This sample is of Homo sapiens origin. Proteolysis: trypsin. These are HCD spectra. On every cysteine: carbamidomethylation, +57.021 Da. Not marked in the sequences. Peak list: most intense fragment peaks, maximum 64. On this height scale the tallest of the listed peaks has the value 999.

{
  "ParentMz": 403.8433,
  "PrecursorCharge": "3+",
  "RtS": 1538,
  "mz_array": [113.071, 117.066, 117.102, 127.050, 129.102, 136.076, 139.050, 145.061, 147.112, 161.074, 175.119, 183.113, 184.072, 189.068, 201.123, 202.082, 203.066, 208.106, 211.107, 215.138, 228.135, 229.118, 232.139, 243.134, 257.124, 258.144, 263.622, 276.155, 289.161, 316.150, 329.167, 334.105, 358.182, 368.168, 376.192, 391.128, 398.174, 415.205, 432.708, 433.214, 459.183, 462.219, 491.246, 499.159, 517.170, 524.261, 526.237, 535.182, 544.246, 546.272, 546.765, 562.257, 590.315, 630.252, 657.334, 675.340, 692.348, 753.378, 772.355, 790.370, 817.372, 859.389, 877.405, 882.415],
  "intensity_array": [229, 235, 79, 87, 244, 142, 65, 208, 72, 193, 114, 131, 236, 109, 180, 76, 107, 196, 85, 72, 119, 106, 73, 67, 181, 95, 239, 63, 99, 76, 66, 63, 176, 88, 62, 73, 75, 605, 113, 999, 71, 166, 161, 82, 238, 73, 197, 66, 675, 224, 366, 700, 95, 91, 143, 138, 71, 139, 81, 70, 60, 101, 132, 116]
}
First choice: GSGMSDLEGSGGR
Confidence in the match: 99%
Modifications: none
Molecular formula: C45H76N16O21S
Intensity explained: 64%
Bond coverage: 11 of 12
Taxon: Homo sapiens
Precursor neutral mass: 1208.508 Da
Ion assignments:
175.12: y1 +R
232.14: y2 +G
289.16: y3 +G
376.19: y4 +S
433.21: y5 +G
562.26: y6 +E
675.34: y7 +L
790.37: y8 +D
877.41: y9 +S
145.06: b2 +GS
202.08: b3 +G
535.18: b6 +MSD
358.18: y4-H2O
415.21: y5-H2O
208.11: y5-H2O++
544.25: y6-H2O
657.33: y7-H2O
329.17: y7-H2O++
772.36: y8-H2O
859.39: y9-H2O
127.05: b2-H2O
184.07: b3-H2O
517.17: b6-H2O
630.25: b7-H2O
117.07: a2
161.07: int(GM-CO)
189.07: int(GM)
201.12: int(DL-CO)
203.07: int(SD)
215.14: int(LE-CO)
229.12: int(DL)
243.13: int(LE)
316.15: int(SDL)
334.11: int(MSD)
391.13: int(GMSD)